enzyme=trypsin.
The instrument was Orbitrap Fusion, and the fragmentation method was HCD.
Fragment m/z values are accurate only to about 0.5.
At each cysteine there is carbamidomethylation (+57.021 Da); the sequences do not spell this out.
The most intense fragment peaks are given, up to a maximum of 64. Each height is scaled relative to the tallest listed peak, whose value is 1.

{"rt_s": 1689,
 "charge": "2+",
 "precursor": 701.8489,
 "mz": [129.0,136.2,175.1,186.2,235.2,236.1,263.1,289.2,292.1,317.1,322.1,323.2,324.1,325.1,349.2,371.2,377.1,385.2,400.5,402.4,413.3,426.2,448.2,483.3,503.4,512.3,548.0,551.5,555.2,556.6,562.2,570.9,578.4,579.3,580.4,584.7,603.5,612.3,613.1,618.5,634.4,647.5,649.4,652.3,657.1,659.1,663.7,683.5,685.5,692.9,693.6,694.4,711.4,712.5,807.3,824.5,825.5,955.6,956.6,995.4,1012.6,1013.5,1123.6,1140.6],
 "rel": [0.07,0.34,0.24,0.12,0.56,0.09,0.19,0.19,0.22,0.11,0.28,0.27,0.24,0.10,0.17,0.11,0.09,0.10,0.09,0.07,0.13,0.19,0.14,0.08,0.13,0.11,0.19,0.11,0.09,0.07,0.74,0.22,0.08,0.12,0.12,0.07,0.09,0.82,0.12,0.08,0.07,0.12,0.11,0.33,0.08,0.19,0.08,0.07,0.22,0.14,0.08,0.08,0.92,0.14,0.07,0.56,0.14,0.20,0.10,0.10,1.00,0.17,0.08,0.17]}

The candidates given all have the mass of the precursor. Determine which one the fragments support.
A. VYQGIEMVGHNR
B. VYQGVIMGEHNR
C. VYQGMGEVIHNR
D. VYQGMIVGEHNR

Answer: D
The b and y ions that match come to 11 for A, 12 for B, 12 for C and 15 for D.

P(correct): 99%
Fragment annotation:
  175.1 y1 +R
  289.2 y2 +N
  426.2 y3 +H
  555.2 y4 +E
  612.3 y5 +G
  711.4 y6 +V
  824.5 y7 +I
  955.6 y8 +M
  1012.6 y9 +G
  1140.6 y10 +Q
  570.9 y10++
  652.3 y11++ +Y
  263.1 b2 +VY
  448.2 b4 +QG
  579.3 b5 +M
  807.3 y7-NH3
  1123.6 y10-NH3
  562.2 b5-NH3
  235.2 a2
  692.9 parent-H2O++
  136.2 imm. Y
  712.5 y6 isotope
  825.5 y7 isotope
  956.6 y8 isotope
  1013.5 y9 isotope